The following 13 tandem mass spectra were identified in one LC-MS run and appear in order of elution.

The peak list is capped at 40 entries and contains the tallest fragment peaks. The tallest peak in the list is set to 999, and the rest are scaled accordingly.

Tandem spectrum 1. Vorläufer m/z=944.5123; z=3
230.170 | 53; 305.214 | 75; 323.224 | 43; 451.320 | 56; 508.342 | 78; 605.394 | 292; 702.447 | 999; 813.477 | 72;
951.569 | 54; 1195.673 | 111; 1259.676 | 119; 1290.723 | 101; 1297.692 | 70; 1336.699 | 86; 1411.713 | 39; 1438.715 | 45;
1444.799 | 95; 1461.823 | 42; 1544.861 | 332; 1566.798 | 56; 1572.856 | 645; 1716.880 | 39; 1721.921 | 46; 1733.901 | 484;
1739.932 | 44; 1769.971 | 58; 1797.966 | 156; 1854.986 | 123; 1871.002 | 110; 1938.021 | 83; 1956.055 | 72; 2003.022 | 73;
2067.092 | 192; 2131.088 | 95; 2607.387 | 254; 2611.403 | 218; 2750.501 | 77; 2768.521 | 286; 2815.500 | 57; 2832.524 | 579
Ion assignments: 451.320 (y1+); 508.342 (y2+); 605.394 (y3+); 702.447 (y4+); 1259.676 (y9+); 951.569 (b6+); 1290.723 (b10+); 1444.799 (b12+); 1572.856 (b13+); 1797.966 (b15+); 1854.986 (b16+); 813.477 (y5-NH3+); 1195.673 (y9-CH4SO+); 1938.021 (b17-CH4SO+); 1544.861 (a13+); 1769.971 (a15+); 305.214 (whole tag)
Rank 1: (+304.21)-PPQRPAPQGGPGQPQGM(+15.99)QPPGK(+304.21), 85%; or something unlisted, 15%
Calculated mass: 2830.5158 Da
Precursor mass error: -0.2 ppm
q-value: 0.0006
Species: Rattus norvegicus
Order taken from the database: P1-A6, P7-G10, P11-G12, P14-Q15, M17-Q18

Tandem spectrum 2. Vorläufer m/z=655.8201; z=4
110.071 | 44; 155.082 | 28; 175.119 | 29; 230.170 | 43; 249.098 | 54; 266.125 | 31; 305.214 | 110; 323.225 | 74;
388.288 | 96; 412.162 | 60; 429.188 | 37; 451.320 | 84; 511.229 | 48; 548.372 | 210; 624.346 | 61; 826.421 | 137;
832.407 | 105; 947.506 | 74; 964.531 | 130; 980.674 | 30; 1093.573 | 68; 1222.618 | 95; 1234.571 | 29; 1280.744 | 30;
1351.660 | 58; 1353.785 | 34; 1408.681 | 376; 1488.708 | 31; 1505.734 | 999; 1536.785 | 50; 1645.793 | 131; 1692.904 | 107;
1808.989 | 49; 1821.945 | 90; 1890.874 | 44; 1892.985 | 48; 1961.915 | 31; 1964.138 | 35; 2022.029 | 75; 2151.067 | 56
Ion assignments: 175.119 (y1+); 624.346 (y6+); 964.531 (y9+); 1093.573 (y10+); 1222.618 (y11+); 1351.660 (y12+); 1408.681 (y13+); 1505.734 (y14+); 832.407 (y16++); 266.125 (b2+); 429.188 (b3+); 826.421 (b8+); 947.506 (y9-NH3+); 1488.708 (y14-NH3+); 1645.793 (y16-H2O+); 1890.874 (y19-H2O+); 1961.915 (y20-H2O+); 249.098 (b2-NH3+); 412.162 (b3-NH3+); 511.229 (b4-NH3+); 155.082 (internal PG); 110.071 (imm H)
Rank 1: QHYVLAGGMGTPGEEEPSRPSPAPR, 99%
Calculated mass: 2619.2500 Da
Precursor mass error: +0.5 ppm
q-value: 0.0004
Species: Rattus norvegicus
Order taken from the database: Q1-H2, V4-G8, G10-T11, P17-R19, P20-P24

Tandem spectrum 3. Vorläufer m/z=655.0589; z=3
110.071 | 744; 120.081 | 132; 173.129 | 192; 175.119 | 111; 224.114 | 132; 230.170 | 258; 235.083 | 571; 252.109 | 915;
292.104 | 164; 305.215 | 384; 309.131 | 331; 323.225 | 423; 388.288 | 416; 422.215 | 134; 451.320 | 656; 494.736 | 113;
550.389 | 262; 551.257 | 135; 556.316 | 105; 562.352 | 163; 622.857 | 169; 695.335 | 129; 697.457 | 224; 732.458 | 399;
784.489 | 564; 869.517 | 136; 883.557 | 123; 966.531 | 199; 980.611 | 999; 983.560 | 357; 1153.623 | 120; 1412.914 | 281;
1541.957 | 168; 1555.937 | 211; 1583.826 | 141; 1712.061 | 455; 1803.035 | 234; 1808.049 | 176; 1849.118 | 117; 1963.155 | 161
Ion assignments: 451.320 (y1+); 550.389 (y2+); 697.457 (y3+); 784.489 (y4+); 883.557 (y5+); 980.611 (y6+); 1412.914 (y7+); 1541.957 (y8+); 1712.061 (y10+); 1849.118 (y11+); 252.109 (b2+); 309.131 (b3+); 422.215 (b4+); 551.257 (b5+); 983.560 (b6+); 235.083 (b2-NH3+); 292.104 (b3-NH3+); 966.531 (b6-NH3+); 224.114 (a2+); 1963.155 (p+); 562.352 (internal EK(+304.21)); 732.458 (internal GLEK(+304.21)); 110.071 (imm H); 120.081 (imm F); 305.215 (whole tag)
Rank 1: NHGLEK(+304.21)PVSFVK(+304.21), 99%
Calculated mass: 1962.1548 Da
Precursor mass error: +0.0 ppm
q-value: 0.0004
Order taken from the database: none

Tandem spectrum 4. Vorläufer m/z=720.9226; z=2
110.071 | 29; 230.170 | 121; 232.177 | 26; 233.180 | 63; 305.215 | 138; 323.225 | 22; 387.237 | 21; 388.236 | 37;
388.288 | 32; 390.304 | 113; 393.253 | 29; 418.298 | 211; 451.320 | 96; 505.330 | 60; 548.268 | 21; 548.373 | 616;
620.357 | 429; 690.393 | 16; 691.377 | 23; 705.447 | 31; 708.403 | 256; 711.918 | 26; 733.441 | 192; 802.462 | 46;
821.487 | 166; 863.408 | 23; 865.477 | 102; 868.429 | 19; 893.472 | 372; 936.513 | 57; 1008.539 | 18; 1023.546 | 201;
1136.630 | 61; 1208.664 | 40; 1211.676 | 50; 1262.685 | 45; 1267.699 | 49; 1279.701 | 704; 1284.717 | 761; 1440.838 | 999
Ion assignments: 451.320 (y1+); 548.373 (y2+); 708.403 (y3+); 821.487 (y4+); 936.513 (y5+); 1023.546 (y6+); 418.298 (b1+); 505.330 (b2+); 620.357 (b3+); 733.441 (b4+); 893.472 (b5+); 690.393 (y3-H2O+); 691.377 (y3-NH3+); 390.304 (a1+); 705.447 (a4+); 865.477 (a5+); 711.918 (p-H2O++); 1440.838 (p+); 305.215 (whole tag)
Rank 1: (+304.21)-ISDIC(+57.02)PK(+304.21), 99%
Calculated mass: 1439.8303 Da
Precursor mass error: +0.2 ppm
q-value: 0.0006
Order taken from the database: none

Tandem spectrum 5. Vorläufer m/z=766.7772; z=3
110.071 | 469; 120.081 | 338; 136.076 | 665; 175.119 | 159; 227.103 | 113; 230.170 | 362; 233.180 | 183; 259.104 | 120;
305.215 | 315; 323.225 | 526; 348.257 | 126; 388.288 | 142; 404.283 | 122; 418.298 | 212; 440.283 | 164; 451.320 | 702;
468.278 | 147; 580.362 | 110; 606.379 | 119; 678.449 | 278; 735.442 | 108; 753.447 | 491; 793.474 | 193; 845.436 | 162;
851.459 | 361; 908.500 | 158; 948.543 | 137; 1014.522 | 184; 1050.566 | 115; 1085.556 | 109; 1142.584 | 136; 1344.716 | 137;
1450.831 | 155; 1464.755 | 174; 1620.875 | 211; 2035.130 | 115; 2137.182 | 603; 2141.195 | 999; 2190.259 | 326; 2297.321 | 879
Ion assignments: 451.320 (y1+); 678.449 (y3+); 793.474 (y4+); 908.500 (y5+); 468.278 (b1+); 845.436 (b4+); 1620.875 (b8+); 440.283 (a1+); 120.081 (imm F); 136.076 (imm Y); 305.215 (whole tag)
Rank 1: (+304.21)-YFTELK(+304.21)DDQVK(+304.21), 99%
Calculated mass: 2297.3089 Da
Precursor mass error: +0.4 ppm
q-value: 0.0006
Species: Rattus norvegicus
Order taken from the database: F2-E4, L5-K6, Q9-V10

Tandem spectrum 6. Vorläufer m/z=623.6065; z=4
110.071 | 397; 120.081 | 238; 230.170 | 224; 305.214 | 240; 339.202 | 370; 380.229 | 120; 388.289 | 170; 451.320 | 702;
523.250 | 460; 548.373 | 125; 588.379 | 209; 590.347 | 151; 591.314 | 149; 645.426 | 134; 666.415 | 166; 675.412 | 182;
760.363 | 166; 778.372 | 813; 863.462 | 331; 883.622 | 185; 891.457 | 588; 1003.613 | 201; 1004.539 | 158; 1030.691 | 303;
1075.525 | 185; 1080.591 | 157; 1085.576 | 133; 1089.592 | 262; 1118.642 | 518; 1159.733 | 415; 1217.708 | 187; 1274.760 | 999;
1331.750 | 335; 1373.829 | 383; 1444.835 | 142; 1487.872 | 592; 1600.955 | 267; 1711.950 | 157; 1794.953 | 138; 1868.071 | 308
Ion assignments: 451.320 (y1+); 883.622 (y2+); 1030.691 (y3+); 1159.733 (y4+); 1274.760 (y5+); 1373.829 (y6+); 1487.872 (y7+); 1600.955 (y8+); 523.250 (b2+); 778.372 (b5+); 891.457 (b6+); 1004.539 (b7+); 760.363 (b5-H2O+); 863.462 (a6+); 120.081 (imm F); 305.214 (whole tag)
Rank 1: (+304.21)-DCPTGILNVDEFK(+304.21)K(+304.21), 99%
Calculated mass: 2490.3974 Da
Precursor mass error: -0.2 ppm
Order taken from the database: D1-C2, P3-G5

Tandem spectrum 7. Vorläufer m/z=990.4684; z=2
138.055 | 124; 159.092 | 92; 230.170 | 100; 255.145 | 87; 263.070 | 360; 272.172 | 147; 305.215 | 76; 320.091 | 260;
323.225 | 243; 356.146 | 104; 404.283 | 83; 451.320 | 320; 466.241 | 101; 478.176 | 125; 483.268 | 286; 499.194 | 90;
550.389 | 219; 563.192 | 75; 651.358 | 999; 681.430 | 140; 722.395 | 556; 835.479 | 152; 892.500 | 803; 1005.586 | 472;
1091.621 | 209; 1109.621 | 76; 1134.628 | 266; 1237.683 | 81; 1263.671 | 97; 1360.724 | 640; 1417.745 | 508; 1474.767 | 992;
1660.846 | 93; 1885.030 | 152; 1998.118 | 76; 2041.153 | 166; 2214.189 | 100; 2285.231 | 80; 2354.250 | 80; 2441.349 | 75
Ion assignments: 272.172 (y2+); 483.268 (y4+); 651.358 (y6+); 722.395 (y7+); 835.479 (y8+); 892.500 (y9+); 1005.586 (y10+); 1134.628 (y11+); 1263.671 (y12+); 1360.724 (y13+); 1417.745 (y14+); 1474.767 (y15+); 1660.846 (y16+); 263.070 (b2+); 320.091 (b3+); 563.192 (b5+); 255.145 (y2-NH3+); 466.241 (y4-NH3+); 499.194 (b5-CH4SO+); 356.146 (internal PEE); 159.092 (imm W)
Rank 1: M(+15.99)DGWGGPEELGLAPAPNPR, 99%
Calculated mass: 1978.9207 Da
Precursor mass error: +0.8 ppm
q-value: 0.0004
Species: Rattus norvegicus
Order taken from the database: M1-D2, P14-A15, P16-N17, P18-R19

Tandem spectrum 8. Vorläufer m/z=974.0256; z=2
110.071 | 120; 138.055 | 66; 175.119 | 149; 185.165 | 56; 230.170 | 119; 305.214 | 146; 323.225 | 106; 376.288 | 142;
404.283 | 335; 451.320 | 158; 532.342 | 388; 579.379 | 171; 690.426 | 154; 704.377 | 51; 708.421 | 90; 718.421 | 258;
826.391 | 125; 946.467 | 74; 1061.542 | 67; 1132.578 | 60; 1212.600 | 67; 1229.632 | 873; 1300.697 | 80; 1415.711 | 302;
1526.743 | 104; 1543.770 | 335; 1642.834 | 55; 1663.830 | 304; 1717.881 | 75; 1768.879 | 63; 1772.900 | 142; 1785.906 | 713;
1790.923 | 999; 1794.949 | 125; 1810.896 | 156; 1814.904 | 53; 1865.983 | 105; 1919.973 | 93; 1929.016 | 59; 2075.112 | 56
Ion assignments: 175.119 (y1+); 704.377 (y6+); 1061.542 (y9+); 1132.578 (y10+); 1229.632 (y11+); 1415.711 (y12+); 1543.770 (y13+); 404.283 (b1+); 532.342 (b2+); 718.421 (b3+); 1300.697 (b9+); 1212.600 (y11-NH3+); 1526.743 (y13-NH3+); 376.288 (a1+); 690.426 (a3+); 305.214 (whole tag)
Rank 1: (+304.21)-VQWPATQQGMLVER, 99%
Calculated mass: 1946.0369 Da
Precursor mass error: -0.1 ppm
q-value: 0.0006
Species: Rattus norvegicus
Order taken from the database: T6-Q8, M10-E13

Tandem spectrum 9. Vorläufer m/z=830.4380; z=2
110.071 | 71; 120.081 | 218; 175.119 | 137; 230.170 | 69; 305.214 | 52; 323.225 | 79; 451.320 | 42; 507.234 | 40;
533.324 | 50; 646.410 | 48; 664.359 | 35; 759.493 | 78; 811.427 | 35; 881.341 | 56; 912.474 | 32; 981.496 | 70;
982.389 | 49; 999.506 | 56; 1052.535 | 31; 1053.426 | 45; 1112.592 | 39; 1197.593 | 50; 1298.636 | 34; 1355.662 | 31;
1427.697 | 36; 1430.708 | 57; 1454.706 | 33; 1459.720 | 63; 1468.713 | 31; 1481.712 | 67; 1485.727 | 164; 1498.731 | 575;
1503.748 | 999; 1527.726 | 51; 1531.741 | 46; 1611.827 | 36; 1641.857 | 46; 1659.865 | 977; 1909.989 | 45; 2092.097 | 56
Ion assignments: 175.119 (y1+); 1197.593 (y11+); 1298.636 (y12+); 664.359 (b5+); 811.427 (b6+); 912.474 (b7+); 999.506 (b8+); 1112.592 (b9+); 981.496 (b8-H2O+); 1659.865 (p+); 120.081 (imm F); 305.214 (whole tag)
Rank 1: (+304.21)-GTGSGFTSLLMER, 90%
Calculated mass: 1658.8622 Da
Precursor mass error: -0.5 ppm
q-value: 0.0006
Order taken from the database: G3-G5, L10-E12

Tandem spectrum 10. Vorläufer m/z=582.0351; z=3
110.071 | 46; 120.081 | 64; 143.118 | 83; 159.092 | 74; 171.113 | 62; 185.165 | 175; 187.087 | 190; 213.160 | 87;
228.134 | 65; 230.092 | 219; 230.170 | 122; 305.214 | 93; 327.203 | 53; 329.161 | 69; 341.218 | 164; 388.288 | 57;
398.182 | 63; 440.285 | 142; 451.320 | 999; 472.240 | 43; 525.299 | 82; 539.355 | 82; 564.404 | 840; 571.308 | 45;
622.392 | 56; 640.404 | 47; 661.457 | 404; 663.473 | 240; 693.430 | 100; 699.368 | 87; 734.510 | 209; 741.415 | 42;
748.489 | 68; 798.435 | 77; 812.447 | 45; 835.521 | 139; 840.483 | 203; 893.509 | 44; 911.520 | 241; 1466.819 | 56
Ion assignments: 451.320 (y1+); 564.404 (y2+); 663.473 (y3+); 734.510 (y4+); 213.160 (b2+); 341.218 (b3+); 440.285 (b4+); 539.355 (b5+); 640.404 (b6+); 840.483 (b8+); 911.520 (b9+); 622.392 (b6-H2O+); 693.430 (b7-H2O+); 893.509 (b9-H2O+); 185.165 (a2+); 143.118 (internal AV-CO); 171.113 (internal AV); 228.134 (internal VQ); 327.203 (internal VQV); 305.214 (whole tag)
Rank 1: IVQVVTAEAVAVLK(+304.21), 99%
Calculated mass: 1743.0831 Da
Precursor mass error: +0.2 ppm
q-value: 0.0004
Species: Rattus norvegicus
Order taken from the database: I1-V2, A7-E8

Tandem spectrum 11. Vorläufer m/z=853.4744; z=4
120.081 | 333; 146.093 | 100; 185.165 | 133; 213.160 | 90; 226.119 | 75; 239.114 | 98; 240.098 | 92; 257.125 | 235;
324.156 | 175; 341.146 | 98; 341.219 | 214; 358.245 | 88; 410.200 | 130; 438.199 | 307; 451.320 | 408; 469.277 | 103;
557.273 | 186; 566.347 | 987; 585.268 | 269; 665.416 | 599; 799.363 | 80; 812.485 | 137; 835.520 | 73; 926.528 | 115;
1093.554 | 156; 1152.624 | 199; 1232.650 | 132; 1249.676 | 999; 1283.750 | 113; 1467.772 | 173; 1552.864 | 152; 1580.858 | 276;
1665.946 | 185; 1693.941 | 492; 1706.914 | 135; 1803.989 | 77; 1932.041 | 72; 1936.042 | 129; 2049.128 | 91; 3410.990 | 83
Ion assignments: 451.320 (y1+); 566.347 (y2+); 665.416 (y3+); 812.485 (y4+); 926.528 (y5+); 1152.624 (y7+); 1249.676 (y8+); 213.160 (b2+); 341.219 (b3+); 469.277 (b4+); 1936.042 (b18+); 2049.128 (b19+); 1232.650 (y8-NH3+); 185.165 (a2+); 226.119 (internal QP); 257.125 (internal QQ); 324.156 (internal PPE); 341.146 (internal PEN); 438.199 (internal PPEN); 585.268 (internal PPENF); 120.081 (imm F)
Rank 1: LVQQPQNASTFINRPALGILPPENFVDK(+304.21), 90%
Calculated mass: 3409.8683 Da
Precursor mass error: +0.1 ppm
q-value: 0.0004
Species: Rattus norvegicus
Order taken from the database: L1-V2, P5-G18, P22-E23

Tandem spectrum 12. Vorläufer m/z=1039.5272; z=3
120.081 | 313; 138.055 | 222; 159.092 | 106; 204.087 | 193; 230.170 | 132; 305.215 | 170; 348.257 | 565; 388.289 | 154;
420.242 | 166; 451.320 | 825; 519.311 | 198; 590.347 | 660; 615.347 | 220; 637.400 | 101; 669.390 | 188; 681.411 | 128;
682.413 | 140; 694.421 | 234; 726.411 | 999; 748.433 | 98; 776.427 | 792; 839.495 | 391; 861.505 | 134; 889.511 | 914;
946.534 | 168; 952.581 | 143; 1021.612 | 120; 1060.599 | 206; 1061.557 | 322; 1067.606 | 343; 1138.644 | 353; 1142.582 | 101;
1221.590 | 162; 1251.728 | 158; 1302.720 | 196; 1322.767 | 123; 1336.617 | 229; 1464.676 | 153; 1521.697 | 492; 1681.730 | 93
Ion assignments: 451.320 (y1+); 669.390 (y2+); 726.411 (y3+); 839.495 (y4+); 952.581 (y5+); 1067.606 (y6+); 1138.644 (y7+); 1251.728 (y8+); 1322.767 (y9+); 420.242 (b1+); 519.311 (b2+); 590.347 (b3+); 776.427 (b4+); 889.511 (b5+); 946.534 (b6+); 1061.557 (b7+); 1221.590 (b8+); 1336.617 (b9+); 1464.676 (b10+); 1521.697 (b11+); 1681.730 (b12+); 748.433 (a4+); 159.092 (imm W); 305.215 (whole tag)
Rank 1: (+304.21)-DVAWLGDC(+57.02)DQGC(+57.02)LALADLLGW(+31.99)K(+304.21), 90%
Calculated mass: 3115.5604 Da
Precursor mass error: -0.2 ppm
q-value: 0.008
Species: Rattus norvegicus
Order taken from the database: none

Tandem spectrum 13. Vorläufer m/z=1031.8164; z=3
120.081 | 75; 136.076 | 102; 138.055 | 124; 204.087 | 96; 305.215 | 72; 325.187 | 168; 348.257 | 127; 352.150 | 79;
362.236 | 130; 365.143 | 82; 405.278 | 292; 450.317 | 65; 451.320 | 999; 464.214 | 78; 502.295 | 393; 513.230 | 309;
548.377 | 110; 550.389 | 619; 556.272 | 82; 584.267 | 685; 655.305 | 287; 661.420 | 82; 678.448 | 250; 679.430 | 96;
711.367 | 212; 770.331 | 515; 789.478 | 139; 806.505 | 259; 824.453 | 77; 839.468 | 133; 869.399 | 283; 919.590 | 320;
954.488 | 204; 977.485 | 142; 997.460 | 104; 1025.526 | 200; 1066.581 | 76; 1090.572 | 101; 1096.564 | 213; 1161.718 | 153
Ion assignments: 451.320 (y1+); 550.389 (y2+); 679.430 (y3+); 839.468 (y4+); 954.488 (y5+); 1025.526 (y6+); 1096.564 (y7+); 365.143 (b3+); 464.214 (b4+); 661.420 (y3-H2O+); 120.081 (imm F); 136.076 (imm Y); 305.215 (whole tag)
Rank 1: YSNVVFLEVDVDDC(+57.02)QDVAADC(+57.02)EVK(+304.21), 90%
Calculated mass: 3092.4279 Da
Precursor mass error: -0.2 ppm
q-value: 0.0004
Order taken from the database: Y1-N3, V5-V17

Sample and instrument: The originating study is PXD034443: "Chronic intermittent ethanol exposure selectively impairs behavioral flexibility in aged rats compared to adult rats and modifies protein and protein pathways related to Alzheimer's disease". The specimen is from Rattus norvegicus. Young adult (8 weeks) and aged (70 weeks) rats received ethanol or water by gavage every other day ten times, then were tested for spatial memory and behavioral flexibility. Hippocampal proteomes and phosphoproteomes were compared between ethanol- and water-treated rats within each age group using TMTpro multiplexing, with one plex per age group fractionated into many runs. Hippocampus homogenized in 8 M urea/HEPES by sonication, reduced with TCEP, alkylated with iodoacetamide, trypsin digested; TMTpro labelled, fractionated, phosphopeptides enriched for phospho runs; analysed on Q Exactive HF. Recorded for this sample: material: hippocampus; time: young adult (8 weeks old at start); tmt mix: ethanol gavage and water gavage rats; fraction: 7. The proteins were cleaved with trypsin. The instrument was Q Exactive HF.